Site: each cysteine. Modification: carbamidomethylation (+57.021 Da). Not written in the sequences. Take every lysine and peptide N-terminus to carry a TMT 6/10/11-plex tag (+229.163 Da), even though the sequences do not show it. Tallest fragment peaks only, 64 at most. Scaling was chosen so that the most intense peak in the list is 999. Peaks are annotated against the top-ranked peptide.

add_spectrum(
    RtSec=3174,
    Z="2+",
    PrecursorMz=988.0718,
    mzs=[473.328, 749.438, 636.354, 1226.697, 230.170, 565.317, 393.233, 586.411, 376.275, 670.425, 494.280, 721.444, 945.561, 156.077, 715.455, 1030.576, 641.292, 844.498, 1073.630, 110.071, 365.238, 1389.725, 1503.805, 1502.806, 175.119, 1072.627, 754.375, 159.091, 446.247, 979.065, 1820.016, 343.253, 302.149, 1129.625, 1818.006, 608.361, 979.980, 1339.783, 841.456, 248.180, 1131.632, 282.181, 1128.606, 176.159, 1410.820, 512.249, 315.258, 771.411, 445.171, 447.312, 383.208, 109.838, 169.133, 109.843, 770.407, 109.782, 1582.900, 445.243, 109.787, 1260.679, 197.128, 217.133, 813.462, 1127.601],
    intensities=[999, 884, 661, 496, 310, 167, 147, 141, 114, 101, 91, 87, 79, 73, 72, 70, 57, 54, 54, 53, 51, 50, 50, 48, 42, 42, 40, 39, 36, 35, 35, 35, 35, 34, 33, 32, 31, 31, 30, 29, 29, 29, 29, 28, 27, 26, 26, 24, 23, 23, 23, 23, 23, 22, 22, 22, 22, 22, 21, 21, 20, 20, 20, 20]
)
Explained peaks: 376.275 (y1), 473.328 (y2), 586.411 (y3), 715.455 (y4), 844.498 (y5), 1030.576 (y6), 1226.697 (y8), 1339.783 (y9), 1410.820 (y10), 1582.900 (y12), 393.233 (b1), 494.280 (b2), 565.317 (b3), 636.354 (b4), 749.438 (b5), 945.561 (b7), 1131.632 (b8), 1260.679 (b9), 1389.725 (b10), 1502.806 (b11), 365.238 (a1), 608.361 (a4), 721.444 (a5), 979.065 (parent-H2O 2+), 169.133 (internal-PV-CO), 197.128 (internal-PV), 282.181 (internal-AIP), 383.208 (internal-PVW), 445.171 (internal-WEE), 512.249 (internal-PVWE), 641.292 (internal-PVWEE), 754.375 (internal-PVWEEL), 159.091 (immonium W), 230.170 (cleaved tag), 1503.805 (b11 13C)
Shortlist:
1) YTAAIPVWEELPK, 0.99
Modifications: only the fixed ones
Chemical formula: C89[13C]8H149N17[15N]2O24
Theoretical neutral mass: 1974.1232 Da
Precursor mass error: +3.0 ppm
Matched intensity: 84%
Source protein: Phenylalanine--tRNA ligase beta subunit (pheT, A0ABX6NKZ4)

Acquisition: Species of origin: Oceanidesulfovibrio marinus. The sample was digested using trypsin. Instrument: Q Exactive Plus (fragmentation by HCD).